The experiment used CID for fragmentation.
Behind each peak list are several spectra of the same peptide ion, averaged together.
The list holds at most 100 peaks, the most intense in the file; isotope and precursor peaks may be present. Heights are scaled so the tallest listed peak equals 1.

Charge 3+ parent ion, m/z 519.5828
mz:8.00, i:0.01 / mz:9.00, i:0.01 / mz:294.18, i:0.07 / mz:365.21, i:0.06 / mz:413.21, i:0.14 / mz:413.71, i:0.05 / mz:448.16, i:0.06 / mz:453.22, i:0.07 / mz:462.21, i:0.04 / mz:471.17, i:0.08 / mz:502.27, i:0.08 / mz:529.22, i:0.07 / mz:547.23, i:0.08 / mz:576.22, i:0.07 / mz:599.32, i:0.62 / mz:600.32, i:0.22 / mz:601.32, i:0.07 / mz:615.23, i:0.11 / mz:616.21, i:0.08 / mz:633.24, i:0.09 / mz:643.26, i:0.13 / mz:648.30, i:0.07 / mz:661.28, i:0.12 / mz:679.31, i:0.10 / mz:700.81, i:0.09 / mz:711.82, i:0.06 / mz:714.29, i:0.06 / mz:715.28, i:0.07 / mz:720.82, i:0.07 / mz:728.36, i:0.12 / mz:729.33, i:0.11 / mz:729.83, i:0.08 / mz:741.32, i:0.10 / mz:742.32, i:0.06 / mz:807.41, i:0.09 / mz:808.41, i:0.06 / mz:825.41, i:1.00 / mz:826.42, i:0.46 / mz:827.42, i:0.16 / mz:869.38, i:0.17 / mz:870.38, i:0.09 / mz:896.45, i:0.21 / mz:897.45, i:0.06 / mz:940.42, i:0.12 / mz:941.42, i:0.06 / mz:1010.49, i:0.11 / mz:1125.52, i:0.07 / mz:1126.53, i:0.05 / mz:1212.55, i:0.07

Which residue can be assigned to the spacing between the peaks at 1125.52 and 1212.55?
The difference is 87.03, which corresponds to serine (S), residue mass 87.03.

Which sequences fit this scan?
{"VGSTSDNAPEPHAFK": "near certain"}

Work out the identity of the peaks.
[(294.18, "y2"), (365.21, "y3"), (413.21, "y7++"), (413.71, "y7++ iso1"), (453.22, "int. PHAF"), (502.27, "y4"), (529.22, "b6-H2O"), (547.23, "b6"), (599.32, "y5"), (600.32, "y5 iso1"), (601.32, "y5 iso2"), (643.26, "b7-H2O"), (648.30, "y12-H2O++"), (661.28, "b7"), (679.31, "int. PEPHAF"), (700.81, "y13++"), (714.29, "b8-H2O"), (715.28, "b8-NH3"), (720.82, "y14-NH3++"), (728.36, "y6"), (729.33, "y14++"), (729.83, "y14++ iso1"), (807.41, "y7-H2O"), (808.41, "y7-H2O iso1"), (825.41, "y7"), (826.42, "y7 iso1"), (827.42, "y7 iso2"), (896.45, "y8"), (897.45, "y8 iso1"), (1010.49, "y9"), (1125.52, "y10"), (1126.53, "y10 iso1"), (1212.55, "y11")]

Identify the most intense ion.
m/z 825.41 is identified as y7, representing the last 7 residues (PEPHAFK), charge 1+.

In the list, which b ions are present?
b6 and b7.

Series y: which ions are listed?
y2, y3, y4, y5, y6, y7, y8, y9, y10, y11, y13 and y14.

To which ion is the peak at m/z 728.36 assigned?
Assignment for m/z 728.36: y6, i.e. the last 6 residues (EPHAFK), charge 1+.